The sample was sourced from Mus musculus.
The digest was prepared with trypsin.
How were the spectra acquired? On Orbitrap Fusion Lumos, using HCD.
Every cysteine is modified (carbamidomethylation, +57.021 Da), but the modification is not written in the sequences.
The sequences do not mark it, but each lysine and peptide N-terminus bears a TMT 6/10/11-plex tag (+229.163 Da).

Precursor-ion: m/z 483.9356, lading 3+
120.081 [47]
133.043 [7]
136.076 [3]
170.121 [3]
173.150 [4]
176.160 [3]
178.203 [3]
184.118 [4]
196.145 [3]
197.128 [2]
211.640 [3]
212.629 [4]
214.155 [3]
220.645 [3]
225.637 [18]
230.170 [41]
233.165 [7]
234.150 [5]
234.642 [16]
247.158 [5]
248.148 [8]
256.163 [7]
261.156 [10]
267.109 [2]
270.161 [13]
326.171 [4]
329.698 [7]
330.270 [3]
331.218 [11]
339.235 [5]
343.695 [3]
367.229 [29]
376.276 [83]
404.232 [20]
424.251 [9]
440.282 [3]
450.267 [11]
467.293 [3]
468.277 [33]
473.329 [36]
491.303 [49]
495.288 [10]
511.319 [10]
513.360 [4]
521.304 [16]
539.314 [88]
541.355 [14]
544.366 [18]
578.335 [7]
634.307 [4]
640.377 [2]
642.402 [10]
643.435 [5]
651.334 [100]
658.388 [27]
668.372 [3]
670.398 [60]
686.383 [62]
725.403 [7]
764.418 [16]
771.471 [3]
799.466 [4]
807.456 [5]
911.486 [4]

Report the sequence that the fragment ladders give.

The uncharged mass of the precursor at m/z 483.9356 (3+) is 1448.785 Da.

Start at 19.018 (water plus a proton) and follow the y series from the C-terminus:
y1 376.276: +357.258 = K(+229.16)
y2 491.303: +115.027 = D
y3 651.334: +160.031 = C(+57.02)
y4 764.418: +113.084 = L/I
y5 911.486: +147.068 = F
Beyond the last y ion, up to the whole peptide (MH+): 538.31 = an unassigned stretch

Stepping through the b ions from the N-terminus, beginning from a proton (1.007):
b1 367.229: +366.222 = H with the terminal +229.16
b2 468.277: +101.048 = T
b3 539.314: +71.037 = A
b4 686.383: +147.069 = F
b5 799.466: +113.083 = L/I
From the final b ion to the whole peptide (MH+ minus water): 632.32 = an unassigned stretch

The peptide matched here is HTAFICDK; its mass is calculated as 1448.785 Da. These steps cannot tell L from I.

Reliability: 99%
Marked peaks:
- y1, 376.28
- y2, 491.30
- y3, 651.33
- y3++, 326.17
- y4, 764.42
- y5, 911.49
- b1, 367.23
- b1++, 184.12
- b2, 468.28
- b2++, 234.64
- b3, 539.31
- b3++, 270.16
- b4, 686.38
- b4++, 343.70
- b5, 799.47
- y3-NH3, 634.31
- b2-H2O, 450.27
- b2-H2O++, 225.64
- b3-H2O, 521.30
- b3-H2O++, 261.16
- b4-H2O, 668.37
- a1, 339.24
- a2, 440.28
- a3, 511.32
- a4, 658.39
- a5, 771.47
- precursor++, 725.40
- immonium F, 120.08
- immonium C(cam), 133.04
- whole tag, 230.17